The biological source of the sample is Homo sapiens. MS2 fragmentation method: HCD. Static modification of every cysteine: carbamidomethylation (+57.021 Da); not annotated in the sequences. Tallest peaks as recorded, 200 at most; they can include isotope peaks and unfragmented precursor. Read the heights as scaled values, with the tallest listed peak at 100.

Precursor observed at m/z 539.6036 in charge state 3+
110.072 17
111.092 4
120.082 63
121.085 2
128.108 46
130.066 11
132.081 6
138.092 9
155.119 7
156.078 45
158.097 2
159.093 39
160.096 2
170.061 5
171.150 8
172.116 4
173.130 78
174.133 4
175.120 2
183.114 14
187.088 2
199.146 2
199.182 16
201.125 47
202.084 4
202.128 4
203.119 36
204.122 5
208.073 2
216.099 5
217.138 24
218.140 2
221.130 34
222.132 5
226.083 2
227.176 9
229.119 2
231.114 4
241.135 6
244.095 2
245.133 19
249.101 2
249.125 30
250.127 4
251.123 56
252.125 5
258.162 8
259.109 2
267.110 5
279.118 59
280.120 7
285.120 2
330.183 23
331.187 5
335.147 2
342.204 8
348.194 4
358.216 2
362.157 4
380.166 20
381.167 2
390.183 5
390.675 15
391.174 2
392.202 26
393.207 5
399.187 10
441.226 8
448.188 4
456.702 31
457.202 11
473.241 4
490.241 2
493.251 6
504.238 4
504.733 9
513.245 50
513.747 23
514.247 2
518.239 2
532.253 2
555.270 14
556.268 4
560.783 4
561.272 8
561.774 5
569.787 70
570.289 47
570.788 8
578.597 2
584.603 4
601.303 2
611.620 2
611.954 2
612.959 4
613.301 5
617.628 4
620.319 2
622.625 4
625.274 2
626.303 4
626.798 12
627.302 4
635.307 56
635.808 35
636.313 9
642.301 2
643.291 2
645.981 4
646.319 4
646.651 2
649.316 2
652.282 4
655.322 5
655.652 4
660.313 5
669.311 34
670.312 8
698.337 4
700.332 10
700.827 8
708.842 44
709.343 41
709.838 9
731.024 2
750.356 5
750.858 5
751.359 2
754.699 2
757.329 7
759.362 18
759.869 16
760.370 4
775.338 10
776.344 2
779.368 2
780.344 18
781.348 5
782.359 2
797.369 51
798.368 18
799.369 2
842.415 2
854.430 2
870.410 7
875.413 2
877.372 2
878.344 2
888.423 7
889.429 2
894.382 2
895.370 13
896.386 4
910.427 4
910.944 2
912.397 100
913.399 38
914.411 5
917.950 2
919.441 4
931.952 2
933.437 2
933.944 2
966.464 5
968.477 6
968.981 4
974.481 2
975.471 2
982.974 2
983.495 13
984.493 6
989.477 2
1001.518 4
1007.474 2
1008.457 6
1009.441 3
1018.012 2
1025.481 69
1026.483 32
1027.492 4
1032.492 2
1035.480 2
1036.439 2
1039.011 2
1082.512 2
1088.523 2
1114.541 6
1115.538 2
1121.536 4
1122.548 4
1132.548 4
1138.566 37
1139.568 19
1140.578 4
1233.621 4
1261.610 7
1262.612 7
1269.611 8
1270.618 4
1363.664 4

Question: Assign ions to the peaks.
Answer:
156.078,y(1) +H
285.120,y(2) +E
441.226,y(3) +R
555.270,y(4) +N
669.311,y(5) +N
797.369,y(6) +Q
399.187,y(6)^2
912.397,y(7) +D
456.702,y(7)^2
1025.481,y(8) +L
513.245,y(8)^2
1138.566,y(9) +L
569.787,y(9)^2
1269.611,y(10) +M
635.307,y(10)^2
708.842,y(11)^2 +F
759.362,y(12)^2 +T
201.125,b(2) +VT
348.194,b(3) +F
267.110,y(2)-H2O
652.282,y(5)-NH3
780.344,y(6)-NH3
390.183,y(6)-H2O^2
390.675,y(6)-NH3^2
894.382,y(7)-H2O
895.370,y(7)-NH3
448.188,y(7)-NH3^2
1007.474,y(8)-H2O
1008.457,y(8)-NH3
504.238,y(8)-H2O^2
504.733,y(8)-NH3^2
1121.536,y(9)-NH3
560.783,y(9)-H2O^2
561.272,y(9)-NH3^2
626.303,y(10)-H2O^2
626.798,y(10)-NH3^2
700.332,y(11)-NH3^2
750.356,y(12)-H2O^2
750.858,y(12)-NH3^2
183.114,b(2)-H2O
330.183,b(3)-H2O
173.130,a(2)
199.182,LL-CO internal
216.099,DQ-CO internal
217.138,ML-CO internal
221.130,TF-CO internal
227.176,LL internal
229.119,LD internal
231.114,TF-H2O internal
244.095,DQ internal
245.133,ML internal
249.125,TF internal
251.123,FM-CO internal
279.118,FM internal
342.204,LLD internal
358.216,MLL internal
362.157,TFM-H2O internal
380.166,TFM internal
392.202,FML internal
493.251,TFML internal
110.072,Imm-H
120.082,Imm-F
121.085,Imm-F iso1
174.133,a(2) iso1
202.128,b(2) iso1
218.140,ML-CO internal iso1
222.132,TF-CO internal iso1
250.127,TF internal iso1
252.125,FM-CO internal iso1
280.120,FM internal iso1
331.187,b(3)-H2O iso1
381.167,TFM internal iso1
391.174,y(6)-NH3^2 iso1
393.207,FML internal iso1
457.202,y(7)^2 iso1
513.747,y(8)^2 iso1
514.247,y(8)^2 iso2
556.268,y(4) iso1
561.774,y(9)-NH3^2 iso1
570.289,y(9)^2 iso1
570.788,y(9)^2 iso2
627.302,y(10)-NH3^2 iso1
635.808,y(10)^2 iso1
636.313,y(10)^2 iso2
670.312,y(5) iso1
700.827,y(11)-NH3^2 iso1
709.343,y(11)^2 iso1
709.838,y(11)^2 iso2
751.359,y(12)-NH3^2 iso1
759.869,y(12)^2 iso1
760.370,y(12)^2 iso2
781.348,y(6)-NH3 iso1
798.368,y(6) iso1
799.369,y(6) iso2
913.399,y(7) iso1
1026.483,y(8) iso1
1027.492,y(8) iso2
1122.548,y(9)-NH3 iso1
1139.568,y(9) iso1
1140.578,y(9) iso2
1270.618,y(10) iso1

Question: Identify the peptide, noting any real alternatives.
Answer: VTFMLLDQNNREH (99%)

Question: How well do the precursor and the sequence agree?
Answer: theoretical_mz=539.5998; error=+7.0 ppm.

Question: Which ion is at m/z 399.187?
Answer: At m/z 399.187 the ion is y(6)^2, which denotes the last 6 residues (QNNREH), charge 2+.